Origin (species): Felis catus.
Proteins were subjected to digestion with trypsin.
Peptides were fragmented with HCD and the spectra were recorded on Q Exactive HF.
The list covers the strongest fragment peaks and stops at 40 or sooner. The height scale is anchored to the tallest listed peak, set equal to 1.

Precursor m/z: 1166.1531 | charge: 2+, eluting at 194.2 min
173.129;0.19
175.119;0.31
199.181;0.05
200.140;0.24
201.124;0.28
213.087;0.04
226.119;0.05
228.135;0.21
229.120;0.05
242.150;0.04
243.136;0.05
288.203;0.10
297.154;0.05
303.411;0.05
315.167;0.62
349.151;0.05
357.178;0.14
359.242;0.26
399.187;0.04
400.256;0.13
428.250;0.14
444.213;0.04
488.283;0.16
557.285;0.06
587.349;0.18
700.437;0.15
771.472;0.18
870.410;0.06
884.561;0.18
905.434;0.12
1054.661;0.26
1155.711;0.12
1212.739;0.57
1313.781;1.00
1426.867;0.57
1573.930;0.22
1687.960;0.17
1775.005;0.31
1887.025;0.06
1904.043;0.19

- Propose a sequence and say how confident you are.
  SLNIESNFITGTGILALVEALR
Certainty: almost certain, 99%

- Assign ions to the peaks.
    173.13 a2
  175.12 y1
  200.14 LN-CO internal
  201.12 b2
  228.14 LN internal
  229.12 VE internal
  243.14 IE internal
  288.20 y2
  297.15 b3-H2O
  315.17 b3
  349.15 SNF internal
  357.18 NIE internal
  359.24 y3
  400.26 a4
  428.25 b4
  488.28 y4
  587.35 y5
  700.44 y6
  771.47 y7
  884.56 y8
  905.43 b8
  1054.66 y10
  1155.71 y11
  1212.74 y12
  1313.78 y13
  1426.87 y14
  1573.93 y15
  1687.96 y16
  1775.01 y17
  1887.03 y18-NH3
  1904.04 y18

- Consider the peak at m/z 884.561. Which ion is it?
  The ion y8 accounts for m/z 884.561: the last 8 residues (LALVEALR), charge 1+.